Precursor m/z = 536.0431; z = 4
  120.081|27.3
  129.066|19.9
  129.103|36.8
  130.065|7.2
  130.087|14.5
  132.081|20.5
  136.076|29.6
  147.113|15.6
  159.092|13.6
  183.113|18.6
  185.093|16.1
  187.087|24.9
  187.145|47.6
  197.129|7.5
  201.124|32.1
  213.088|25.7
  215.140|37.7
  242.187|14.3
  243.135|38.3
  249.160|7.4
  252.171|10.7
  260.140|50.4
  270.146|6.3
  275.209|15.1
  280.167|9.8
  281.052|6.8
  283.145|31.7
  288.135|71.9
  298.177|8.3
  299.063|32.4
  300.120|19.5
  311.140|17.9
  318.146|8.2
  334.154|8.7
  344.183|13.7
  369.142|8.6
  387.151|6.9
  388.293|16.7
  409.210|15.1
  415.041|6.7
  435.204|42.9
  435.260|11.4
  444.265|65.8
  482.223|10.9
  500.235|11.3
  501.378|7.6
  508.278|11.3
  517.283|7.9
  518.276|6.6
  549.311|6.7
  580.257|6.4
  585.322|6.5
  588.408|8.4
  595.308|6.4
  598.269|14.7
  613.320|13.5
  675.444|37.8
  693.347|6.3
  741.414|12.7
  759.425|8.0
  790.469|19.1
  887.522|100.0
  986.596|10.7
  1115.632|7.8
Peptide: TWFYITTIEVPDSSILKK 99%
Modified residues: none
Theoretical neutral mass: 2140.1456 Da
Precursor mass error: -1.1 ppm
Matched intensity: 79%
Bond coverage: 13 of 17
Protein match: DENN domain-containing protein 10 (DENND10, Q8TCE6)
Residues: 67-84
Organism: Homo sapiens
Measured neutral mass: 2140.143 Da
What each peak is:
887.522 y8
288.135 b2
444.265 y8++
260.140 a2
187.145 internal IT-CO
435.204 b3
243.135 internal IE
675.444 y6
215.140 internal IT
129.103 y1-H2O
201.124 internal SI
283.145 internal FY-CO
136.076 imm. Y
120.081 imm. F
213.088 internal PD
300.120 internal PDS
790.469 y7
183.113 internal SI-H2O
311.140 internal FY
388.293 y3
185.093 internal PD-CO
147.113 y1
275.209 y2
598.269 b4
130.087 y1-NH3
242.187 internal LK
344.183 internal TIE
159.092 imm. W
613.320 internal PDSSIL
435.260 y8-H2O++
500.235 internal PDSSI
986.596 y9
334.154 internal WF
588.408 y5
1115.632 y10
501.378 y4
197.129 internal VP
387.151 internal PDSS
549.311 y10-H2O++
580.257 b4-H2O
693.347 b5-H2O

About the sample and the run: The biological source of the sample is Homo sapiens. The protease used was trypsin. How were the ions fragmented? By HCD.